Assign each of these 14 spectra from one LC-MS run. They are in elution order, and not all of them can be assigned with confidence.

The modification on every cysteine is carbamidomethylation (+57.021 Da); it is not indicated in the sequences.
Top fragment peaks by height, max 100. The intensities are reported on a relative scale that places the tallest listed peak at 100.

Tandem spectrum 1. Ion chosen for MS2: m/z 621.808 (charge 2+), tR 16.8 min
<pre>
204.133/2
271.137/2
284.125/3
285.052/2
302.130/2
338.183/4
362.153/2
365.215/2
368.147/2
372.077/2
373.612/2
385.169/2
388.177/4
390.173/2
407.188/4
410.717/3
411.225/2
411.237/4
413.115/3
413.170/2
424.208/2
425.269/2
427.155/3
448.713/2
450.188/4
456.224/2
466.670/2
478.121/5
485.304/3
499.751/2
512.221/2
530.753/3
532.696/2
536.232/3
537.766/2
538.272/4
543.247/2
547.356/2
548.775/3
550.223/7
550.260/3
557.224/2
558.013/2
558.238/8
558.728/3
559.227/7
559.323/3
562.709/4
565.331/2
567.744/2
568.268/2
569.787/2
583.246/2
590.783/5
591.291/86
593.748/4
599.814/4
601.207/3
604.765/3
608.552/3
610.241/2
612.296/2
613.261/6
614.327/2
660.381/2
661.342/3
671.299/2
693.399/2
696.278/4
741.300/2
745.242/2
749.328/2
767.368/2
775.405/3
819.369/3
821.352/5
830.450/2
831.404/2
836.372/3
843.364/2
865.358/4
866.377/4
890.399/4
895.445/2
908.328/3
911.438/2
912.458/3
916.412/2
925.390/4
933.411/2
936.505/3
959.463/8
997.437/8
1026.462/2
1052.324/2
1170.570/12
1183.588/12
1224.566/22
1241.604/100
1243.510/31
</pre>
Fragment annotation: {"565.331": "y5", "693.399": "y6 +Q", "830.450": "y7 +H", "537.766": "y9(2+) +DE", "284.125": "b3 +APD", "413.170": "b4 +E", "550.223": "b5 +H", "749.328": "b7 +QA", "916.412": "b9-NH3"}
Hits:
- APDEHQAAIYK: 0.50

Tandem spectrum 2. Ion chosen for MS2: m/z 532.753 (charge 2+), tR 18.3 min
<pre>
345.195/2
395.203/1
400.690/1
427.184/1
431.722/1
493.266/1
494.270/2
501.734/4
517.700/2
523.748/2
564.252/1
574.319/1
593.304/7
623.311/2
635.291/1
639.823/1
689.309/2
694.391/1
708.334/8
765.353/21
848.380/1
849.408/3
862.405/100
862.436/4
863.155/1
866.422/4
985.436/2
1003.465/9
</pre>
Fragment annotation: {"593.304": "y5", "708.334": "y6 +D", "765.353": "y7 +G", "862.405": "y8 +P", "523.748": "precursor-H2O(2+)"}
Hits:
- TTPGDTSMVR: 0.85
Termini: one end was not made by the enzyme

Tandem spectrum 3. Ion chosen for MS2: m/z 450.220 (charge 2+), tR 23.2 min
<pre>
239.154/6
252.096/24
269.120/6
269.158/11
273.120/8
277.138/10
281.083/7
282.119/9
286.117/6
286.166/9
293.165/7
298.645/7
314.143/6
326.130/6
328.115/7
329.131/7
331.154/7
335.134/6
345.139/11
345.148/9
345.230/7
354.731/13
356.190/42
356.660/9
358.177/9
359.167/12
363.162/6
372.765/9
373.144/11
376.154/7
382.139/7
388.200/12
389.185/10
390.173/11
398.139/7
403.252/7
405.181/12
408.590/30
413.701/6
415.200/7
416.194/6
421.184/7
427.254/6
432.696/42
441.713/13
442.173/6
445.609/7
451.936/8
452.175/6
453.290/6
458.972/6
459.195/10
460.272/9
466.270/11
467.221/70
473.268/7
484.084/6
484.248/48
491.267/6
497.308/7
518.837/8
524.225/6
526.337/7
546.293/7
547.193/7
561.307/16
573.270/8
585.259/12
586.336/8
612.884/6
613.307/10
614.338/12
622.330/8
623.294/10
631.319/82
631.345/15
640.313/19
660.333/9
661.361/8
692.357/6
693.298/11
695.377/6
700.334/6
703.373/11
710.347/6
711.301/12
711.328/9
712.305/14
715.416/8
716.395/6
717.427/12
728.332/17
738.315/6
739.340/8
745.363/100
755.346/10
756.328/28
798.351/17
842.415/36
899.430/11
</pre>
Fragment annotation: {"269.158": "y2 +LH", "356.190": "y3 +S", "484.248": "y4 +Q", "631.319": "y5 +F", "745.363": "y6 +N", "842.415": "y7 +P", "269.120": "b3 +GPN", "416.194": "b4 +F", "467.221": "y4-NH3", "613.307": "y5-H2O", "728.332": "y6-NH3", "252.096": "b3-NH3", "441.713": "precursor-NH3(2+)", "899.430": "precursor", "359.167": "internal PNF", "363.162": "internal FQS", "390.173": "internal NFQ"}
Hits:
- GPNFQSLH: 0.99
Termini: one end was not made by the enzyme

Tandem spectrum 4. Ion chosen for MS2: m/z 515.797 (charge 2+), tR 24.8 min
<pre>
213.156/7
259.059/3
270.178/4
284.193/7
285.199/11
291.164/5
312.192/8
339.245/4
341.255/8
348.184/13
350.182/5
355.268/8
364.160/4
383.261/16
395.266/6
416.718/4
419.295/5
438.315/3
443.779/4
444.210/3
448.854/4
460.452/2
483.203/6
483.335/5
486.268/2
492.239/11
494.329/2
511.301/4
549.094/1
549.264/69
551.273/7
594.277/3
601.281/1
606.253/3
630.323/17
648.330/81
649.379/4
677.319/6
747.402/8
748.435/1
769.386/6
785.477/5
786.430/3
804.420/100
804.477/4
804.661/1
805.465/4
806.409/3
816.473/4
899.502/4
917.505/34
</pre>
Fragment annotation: {"291.164": "y3 +SGK", "348.184": "y4 +G", "492.239": "y6 +GS", "549.264": "y7 +G", "648.330": "y8 +V", "747.402": "y9 +V", "804.420": "y10 +G", "917.505": "y11 +L", "284.193": "b3 +ILG", "383.261": "b4 +V", "630.323": "y8-H2O", "899.502": "y11-H2O", "355.268": "a4", "270.178": "internal LGV"}
Hits:
- ILGVVGGSGSGK: 0.99
Termini: one end was not made by the enzyme

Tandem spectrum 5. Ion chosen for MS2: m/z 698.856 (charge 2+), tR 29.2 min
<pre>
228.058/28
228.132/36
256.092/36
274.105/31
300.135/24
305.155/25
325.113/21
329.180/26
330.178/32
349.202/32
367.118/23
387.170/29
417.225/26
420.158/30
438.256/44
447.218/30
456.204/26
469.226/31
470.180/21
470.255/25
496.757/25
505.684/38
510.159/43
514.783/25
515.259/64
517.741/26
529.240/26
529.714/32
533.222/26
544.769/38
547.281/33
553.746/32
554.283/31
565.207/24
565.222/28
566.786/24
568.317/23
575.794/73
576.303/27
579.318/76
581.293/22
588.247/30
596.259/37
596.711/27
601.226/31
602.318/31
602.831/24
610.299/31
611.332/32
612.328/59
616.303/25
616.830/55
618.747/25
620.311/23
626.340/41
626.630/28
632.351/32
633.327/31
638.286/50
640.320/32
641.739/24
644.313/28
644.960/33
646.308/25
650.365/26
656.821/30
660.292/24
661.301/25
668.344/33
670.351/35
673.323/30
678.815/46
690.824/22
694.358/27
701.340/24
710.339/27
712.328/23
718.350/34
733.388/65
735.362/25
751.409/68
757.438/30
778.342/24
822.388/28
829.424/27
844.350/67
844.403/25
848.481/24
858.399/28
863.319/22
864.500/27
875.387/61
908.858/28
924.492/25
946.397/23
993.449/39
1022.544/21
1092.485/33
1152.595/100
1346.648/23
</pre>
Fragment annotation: {"533.222": "y5", "646.308": "y6 +L", "579.318": "b6", "650.365": "b7 +A", "751.409": "b8 +T", "864.500": "b9 +L", "547.281": "b11(2+) +ND", "575.794": "b12(2+) +G", "632.351": "b7-H2O", "733.388": "b8-H2O", "566.786": "b12-H2O(2+)"}
Hits:
- TVHGALATLNDGVE: 0.75

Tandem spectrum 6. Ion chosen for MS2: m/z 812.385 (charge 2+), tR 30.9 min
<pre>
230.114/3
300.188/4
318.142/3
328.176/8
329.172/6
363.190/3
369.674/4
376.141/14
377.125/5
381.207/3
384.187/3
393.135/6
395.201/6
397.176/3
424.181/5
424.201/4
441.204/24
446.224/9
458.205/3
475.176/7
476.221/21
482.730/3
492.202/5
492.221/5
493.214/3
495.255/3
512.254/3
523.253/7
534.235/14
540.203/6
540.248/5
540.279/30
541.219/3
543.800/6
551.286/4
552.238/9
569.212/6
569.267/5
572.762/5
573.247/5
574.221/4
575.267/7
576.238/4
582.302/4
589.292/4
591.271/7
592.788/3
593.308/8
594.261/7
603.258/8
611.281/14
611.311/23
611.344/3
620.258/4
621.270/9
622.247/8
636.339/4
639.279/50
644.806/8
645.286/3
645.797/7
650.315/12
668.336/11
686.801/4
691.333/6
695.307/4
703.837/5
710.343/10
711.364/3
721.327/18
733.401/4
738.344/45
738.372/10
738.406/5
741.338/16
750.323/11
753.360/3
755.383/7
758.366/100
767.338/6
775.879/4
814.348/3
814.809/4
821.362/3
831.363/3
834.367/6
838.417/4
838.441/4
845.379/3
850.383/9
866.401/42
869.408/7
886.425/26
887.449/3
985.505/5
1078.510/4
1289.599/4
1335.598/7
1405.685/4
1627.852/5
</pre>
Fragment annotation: {"446.224": "y4", "758.366": "y7 +PNT", "886.425": "y8 +Q", "985.505": "y9 +V", "476.221": "b4", "639.279": "b5 +Y", "738.344": "b6 +V", "866.401": "b7 +Q", "1405.685": "b12", "741.338": "y7-NH3", "869.408": "y8-NH3", "458.205": "b4-H2O", "621.270": "b5-H2O", "622.247": "b5-NH3", "721.327": "b6-NH3", "1289.599": "b11-NH3", "611.281": "a5", "230.114": "internal TQ", "540.279": "internal PNTQV", "611.311": "internal PNTQVA"}
Hits:
- VFNDYVQPNTQVAE: 0.90
Termini: one end was not made by the enzyme

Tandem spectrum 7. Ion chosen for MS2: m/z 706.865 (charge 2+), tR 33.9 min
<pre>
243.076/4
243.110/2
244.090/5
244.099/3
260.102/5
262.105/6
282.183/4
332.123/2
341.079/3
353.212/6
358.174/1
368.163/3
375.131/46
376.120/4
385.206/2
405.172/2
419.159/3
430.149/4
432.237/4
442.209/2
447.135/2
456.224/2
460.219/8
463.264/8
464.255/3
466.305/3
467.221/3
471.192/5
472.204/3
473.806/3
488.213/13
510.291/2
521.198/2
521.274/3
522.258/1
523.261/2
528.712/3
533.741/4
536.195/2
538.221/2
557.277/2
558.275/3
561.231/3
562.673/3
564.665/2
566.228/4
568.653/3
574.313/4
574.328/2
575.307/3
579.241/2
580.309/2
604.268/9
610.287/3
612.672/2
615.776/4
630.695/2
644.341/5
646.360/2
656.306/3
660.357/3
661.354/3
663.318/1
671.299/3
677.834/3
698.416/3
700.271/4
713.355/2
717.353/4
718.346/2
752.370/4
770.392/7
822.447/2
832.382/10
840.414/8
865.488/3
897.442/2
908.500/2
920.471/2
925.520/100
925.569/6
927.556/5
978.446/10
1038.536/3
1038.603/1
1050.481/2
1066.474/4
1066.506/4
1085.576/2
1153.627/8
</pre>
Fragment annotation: {"644.341": "y7", "925.520": "y10 +PAI", "463.264": "y10(2+)", "1038.603": "y11 +I", "1153.627": "y12 +D", "260.102": "b2 +MQ", "375.131": "b3 +D", "488.213": "b4 +I", "656.306": "b6 +PA", "840.414": "b8 +IA", "908.500": "y10-NH3", "243.076": "b2-NH3", "471.192": "b4-NH3", "752.370": "b7-NH3", "460.219": "a4", "244.090": "internal QD"}
Hits:
- MQDIPAIAAAANAR: 0.70

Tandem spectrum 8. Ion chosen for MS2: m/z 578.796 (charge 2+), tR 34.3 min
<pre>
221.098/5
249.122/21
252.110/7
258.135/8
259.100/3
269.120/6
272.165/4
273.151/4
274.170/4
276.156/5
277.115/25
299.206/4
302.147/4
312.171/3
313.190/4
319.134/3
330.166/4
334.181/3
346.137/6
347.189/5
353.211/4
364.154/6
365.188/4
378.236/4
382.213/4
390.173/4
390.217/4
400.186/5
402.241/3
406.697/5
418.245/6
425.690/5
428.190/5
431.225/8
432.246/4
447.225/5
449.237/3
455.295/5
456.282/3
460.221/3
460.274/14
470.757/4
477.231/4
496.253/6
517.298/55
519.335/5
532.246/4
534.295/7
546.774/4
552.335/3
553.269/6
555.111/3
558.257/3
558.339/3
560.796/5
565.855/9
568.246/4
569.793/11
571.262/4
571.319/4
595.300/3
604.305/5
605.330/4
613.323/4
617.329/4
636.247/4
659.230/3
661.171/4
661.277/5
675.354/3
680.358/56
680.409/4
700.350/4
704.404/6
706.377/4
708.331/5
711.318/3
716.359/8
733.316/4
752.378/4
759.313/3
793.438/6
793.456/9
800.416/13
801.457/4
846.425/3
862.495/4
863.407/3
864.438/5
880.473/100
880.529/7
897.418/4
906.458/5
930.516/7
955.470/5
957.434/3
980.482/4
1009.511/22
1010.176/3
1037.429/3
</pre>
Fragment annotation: {"276.156": "y2 +EK", "347.189": "y3 +A", "460.274": "y4 +L", "517.298": "y5 +G", "680.358": "y6 +Y", "793.438": "y7 +L", "880.473": "y8 +S", "1009.511": "y9 +E", "277.115": "b2 +FE", "364.154": "b3 +S", "477.231": "b4 +L", "330.166": "y3-NH3", "496.253": "y9-H2O(2+)", "346.137": "b3-H2O", "249.122": "a2", "449.237": "a4", "569.793": "precursor-H2O(2+)"}
Hits:
- FESLYGLAEK: 0.99
Termini: one end was not made by the enzyme

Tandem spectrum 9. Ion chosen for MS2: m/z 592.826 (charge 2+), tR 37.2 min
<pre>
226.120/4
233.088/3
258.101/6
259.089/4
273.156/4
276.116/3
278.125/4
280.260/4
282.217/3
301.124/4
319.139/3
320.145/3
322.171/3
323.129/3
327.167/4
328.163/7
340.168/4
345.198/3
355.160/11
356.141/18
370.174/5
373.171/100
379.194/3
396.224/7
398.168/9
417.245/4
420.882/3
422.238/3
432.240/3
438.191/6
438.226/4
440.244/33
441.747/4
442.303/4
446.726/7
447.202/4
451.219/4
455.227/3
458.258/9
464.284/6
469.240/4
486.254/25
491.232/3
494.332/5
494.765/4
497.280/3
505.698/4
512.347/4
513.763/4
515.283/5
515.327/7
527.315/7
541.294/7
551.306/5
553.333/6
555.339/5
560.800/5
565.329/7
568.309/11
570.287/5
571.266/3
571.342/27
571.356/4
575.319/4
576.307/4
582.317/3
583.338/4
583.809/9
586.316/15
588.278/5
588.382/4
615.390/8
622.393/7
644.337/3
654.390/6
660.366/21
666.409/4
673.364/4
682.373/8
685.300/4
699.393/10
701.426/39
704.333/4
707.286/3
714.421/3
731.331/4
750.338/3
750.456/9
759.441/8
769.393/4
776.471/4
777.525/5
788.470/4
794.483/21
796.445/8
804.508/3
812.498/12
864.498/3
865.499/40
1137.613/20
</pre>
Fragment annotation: {"276.116": "y2 +QE", "373.171": "y3 +P", "486.254": "y4 +L", "515.283": "b5", "586.316": "b6 +A", "699.393": "b7 +L", "812.498": "b8 +L", "259.089": "y2-NH3", "355.160": "y3-H2O", "356.141": "y3-NH3", "582.317": "y5-NH3", "396.224": "b4-H2O", "497.280": "b5-H2O", "568.309": "b6-H2O", "682.373": "b7-NH3", "794.483": "b8-H2O"}
Hits:
- LQTATALLPQE: 0.99
Termini: one end was not made by the enzyme

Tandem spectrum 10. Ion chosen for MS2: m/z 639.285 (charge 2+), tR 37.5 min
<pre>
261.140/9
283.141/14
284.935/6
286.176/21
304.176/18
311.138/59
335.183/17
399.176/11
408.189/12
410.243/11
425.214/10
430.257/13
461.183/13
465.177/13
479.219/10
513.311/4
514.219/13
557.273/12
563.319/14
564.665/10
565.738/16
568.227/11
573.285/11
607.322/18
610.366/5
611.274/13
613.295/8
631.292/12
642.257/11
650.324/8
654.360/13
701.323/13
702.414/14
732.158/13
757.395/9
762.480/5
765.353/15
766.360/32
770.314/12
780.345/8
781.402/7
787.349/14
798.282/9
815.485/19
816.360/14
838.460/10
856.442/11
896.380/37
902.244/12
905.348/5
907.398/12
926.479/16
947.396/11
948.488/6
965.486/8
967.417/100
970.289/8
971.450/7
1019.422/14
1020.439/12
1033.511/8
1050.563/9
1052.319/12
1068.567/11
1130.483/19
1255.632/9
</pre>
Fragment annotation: {"650.324": "y6", "765.353": "y7 +D", "896.380": "y8 +M", "967.417": "y9 +A", "1130.483": "y10 +Y", "565.738": "y10(2+)", "311.138": "b2 +FY", "283.141": "a2", "465.177": "internal AMDF"}
Hits:
- FYAMDFAAADR: 0.99
Termini: one end was not made by the enzyme

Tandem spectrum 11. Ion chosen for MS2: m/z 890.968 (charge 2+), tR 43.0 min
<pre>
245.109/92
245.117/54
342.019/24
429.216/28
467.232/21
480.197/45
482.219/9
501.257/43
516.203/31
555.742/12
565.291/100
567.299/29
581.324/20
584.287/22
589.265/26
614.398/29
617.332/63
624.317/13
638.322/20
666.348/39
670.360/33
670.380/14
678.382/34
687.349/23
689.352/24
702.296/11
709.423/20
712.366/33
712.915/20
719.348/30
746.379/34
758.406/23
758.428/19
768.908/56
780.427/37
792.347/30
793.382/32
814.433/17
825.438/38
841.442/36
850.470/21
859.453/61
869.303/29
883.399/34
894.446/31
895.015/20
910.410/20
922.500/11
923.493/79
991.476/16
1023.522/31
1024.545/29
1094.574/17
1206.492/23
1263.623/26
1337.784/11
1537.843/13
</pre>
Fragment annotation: {"245.117": "y2 +PE", "825.438": "y8", "1094.574": "y11 +ATP", "758.406": "b9", "859.453": "b10 +T", "841.442": "b10-H2O"}
Hits:
- SAVLTGSAATPPEGAILPE: 0.90
Termini: one end was not made by the enzyme

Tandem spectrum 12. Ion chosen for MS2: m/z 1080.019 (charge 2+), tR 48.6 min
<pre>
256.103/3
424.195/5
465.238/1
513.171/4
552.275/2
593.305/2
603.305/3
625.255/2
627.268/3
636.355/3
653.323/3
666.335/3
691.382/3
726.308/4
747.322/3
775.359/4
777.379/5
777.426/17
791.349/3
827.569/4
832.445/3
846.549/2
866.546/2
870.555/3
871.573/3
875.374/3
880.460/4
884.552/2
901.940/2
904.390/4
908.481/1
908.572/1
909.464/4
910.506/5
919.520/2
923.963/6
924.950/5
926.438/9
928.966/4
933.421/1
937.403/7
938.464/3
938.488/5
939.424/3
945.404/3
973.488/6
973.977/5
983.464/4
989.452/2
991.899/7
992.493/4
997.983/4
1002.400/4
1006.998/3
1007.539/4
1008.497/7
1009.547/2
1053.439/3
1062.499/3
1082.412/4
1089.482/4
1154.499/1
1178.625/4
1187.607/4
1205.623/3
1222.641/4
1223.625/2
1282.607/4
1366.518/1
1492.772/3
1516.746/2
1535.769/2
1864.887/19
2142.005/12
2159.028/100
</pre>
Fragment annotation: {"465.238": "y4", "625.255": "y5 +C", "726.308": "y6 +T", "937.403": "y8 +PN", "593.305": "b6", "777.426": "b8 +AI", "908.481": "b9 +M", "1007.539": "b10 +V", "1222.641": "b12 +TN", "1864.887": "b18", "603.305": "b12-NH3(2+)", "1516.746": "b15-H2O", "923.963": "b18-H2O(2+)", "997.983": "b19-NH3(2+)", "2159.028": "precursor"}
Hits:
- LGDHVAAIMVTNPNTCGLFE: 0.90
Termini: one end was not made by the enzyme

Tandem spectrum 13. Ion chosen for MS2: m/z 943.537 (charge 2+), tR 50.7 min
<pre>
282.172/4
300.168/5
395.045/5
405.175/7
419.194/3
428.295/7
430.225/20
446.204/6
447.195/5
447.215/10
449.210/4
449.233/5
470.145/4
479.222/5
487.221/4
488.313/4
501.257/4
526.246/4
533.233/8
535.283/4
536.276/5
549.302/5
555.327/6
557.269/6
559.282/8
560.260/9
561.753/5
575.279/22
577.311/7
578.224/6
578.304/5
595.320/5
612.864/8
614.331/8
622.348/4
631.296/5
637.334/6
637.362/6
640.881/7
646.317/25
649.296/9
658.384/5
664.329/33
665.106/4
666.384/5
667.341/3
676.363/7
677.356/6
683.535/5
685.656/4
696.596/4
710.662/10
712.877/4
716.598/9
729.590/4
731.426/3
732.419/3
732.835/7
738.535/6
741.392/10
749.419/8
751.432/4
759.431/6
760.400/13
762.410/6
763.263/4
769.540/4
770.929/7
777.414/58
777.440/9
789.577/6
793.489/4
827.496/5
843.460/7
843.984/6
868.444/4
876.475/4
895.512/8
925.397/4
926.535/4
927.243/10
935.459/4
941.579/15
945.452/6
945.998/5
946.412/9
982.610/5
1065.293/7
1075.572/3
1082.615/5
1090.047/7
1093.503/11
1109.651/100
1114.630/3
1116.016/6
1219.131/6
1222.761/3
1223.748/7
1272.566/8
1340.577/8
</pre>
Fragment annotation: {"488.313": "y4", "731.426": "y7 +SGV", "941.579": "y9 +PI", "1109.651": "y11 +PA", "555.327": "y11(2+)", "1222.761": "y12 +I", "430.225": "b4", "664.329": "b6 +YA", "777.414": "b7 +I", "827.496": "y8-NH3", "770.929": "y15-NH3(2+)", "575.279": "b5-H2O", "646.317": "b6-H2O", "760.400": "b7-NH3", "749.419": "a7"}
Hits:
- SLQTYAIPAPISGVIVEK: 0.70

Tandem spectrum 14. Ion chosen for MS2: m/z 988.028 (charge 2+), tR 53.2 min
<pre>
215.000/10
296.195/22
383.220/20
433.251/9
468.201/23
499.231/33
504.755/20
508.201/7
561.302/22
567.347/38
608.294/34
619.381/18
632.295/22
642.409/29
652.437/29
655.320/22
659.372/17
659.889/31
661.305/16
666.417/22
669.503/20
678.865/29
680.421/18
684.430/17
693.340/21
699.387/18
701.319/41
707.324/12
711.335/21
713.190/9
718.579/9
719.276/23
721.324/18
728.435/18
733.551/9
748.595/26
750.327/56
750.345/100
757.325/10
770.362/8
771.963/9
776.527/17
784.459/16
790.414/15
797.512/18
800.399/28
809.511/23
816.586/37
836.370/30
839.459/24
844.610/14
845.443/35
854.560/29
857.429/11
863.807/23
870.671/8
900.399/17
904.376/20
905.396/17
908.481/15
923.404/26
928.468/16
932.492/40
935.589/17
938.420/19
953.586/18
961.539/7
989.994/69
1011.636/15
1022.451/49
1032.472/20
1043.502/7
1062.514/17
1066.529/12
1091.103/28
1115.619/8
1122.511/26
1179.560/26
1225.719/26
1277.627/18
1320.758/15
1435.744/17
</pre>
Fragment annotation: {"468.201": "y4", "750.345": "y7 +PGQ", "1022.451": "y10 +TGN", "1277.627": "y13 +VGV", "797.512": "b8", "953.586": "b10 +GV", "1225.719": "b13 +TGN", "904.376": "y9-NH3", "567.347": "b6-H2O", "680.421": "b7-H2O", "935.589": "b10-H2O"}
Hits:
- IIGITSIVGVTGNPGQTNYA: 0.70

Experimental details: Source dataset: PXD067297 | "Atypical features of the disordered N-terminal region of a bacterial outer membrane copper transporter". Sample: Caulobacter vibrioides NA1000. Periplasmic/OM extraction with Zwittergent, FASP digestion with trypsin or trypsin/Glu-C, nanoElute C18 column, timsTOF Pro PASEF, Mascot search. The sample: strain: NA1000; medium: PYE. Protein digestion was performed with trypsin. The peptides were measured on timsTOF Pro.